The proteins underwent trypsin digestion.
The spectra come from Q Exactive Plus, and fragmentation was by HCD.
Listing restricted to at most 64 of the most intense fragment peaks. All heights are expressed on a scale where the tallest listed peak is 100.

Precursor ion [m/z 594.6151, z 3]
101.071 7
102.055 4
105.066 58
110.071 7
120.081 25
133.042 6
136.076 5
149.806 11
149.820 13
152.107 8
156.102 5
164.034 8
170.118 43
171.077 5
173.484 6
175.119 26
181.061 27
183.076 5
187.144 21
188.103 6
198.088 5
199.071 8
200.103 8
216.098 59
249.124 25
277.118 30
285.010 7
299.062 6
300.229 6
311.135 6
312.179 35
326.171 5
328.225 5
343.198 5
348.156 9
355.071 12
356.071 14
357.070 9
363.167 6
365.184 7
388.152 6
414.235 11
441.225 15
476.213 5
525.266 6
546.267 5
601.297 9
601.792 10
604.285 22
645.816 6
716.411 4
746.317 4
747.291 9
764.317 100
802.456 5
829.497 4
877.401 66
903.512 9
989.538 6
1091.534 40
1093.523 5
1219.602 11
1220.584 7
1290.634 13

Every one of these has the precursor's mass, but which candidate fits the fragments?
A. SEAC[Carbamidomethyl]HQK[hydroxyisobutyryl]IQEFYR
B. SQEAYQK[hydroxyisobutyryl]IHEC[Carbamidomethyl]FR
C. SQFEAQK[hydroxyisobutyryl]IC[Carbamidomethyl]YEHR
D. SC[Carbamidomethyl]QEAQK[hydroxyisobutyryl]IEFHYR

The answer is SQFEAQK[hydroxyisobutyryl]IC[Carbamidomethyl]YEHR, option C. Ion types: b and y; matched: 1 for A, 2 for B, 13 for C and 1 for D.

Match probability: 90%
Peak identities:
175.119 y_1
312.179 y_2
441.225 y_3
604.285 y_4
764.317 y_5
877.401 y_6
1091.534 y_7
546.267 y_7++
1219.602 y_8
1290.634 y_9
645.816 y_9++
216.098 b_2
363.167 b_3
747.291 y_5-NH3
601.297 y_8-H2O++
601.792 y_8-NH3++
198.088 b_2-H2O
199.071 b_2-NH3
188.103 a_2
200.103 int AQ
249.124 int FE-CO
277.118 int FE
300.229 int K[hydroxyisobutyryl]I-CO
328.225 int K[hydroxyisobutyryl]I
343.198 int QK[hydroxyisobutyryl]
348.156 int FEA
414.235 int AQK[hydroxyisobutyryl]
476.213 int QFEA
101.071 Imm-Q
102.055 Imm-E
110.071 Imm-H
120.081 Imm-F
133.042 Imm-C(cam)
136.076 Imm-Y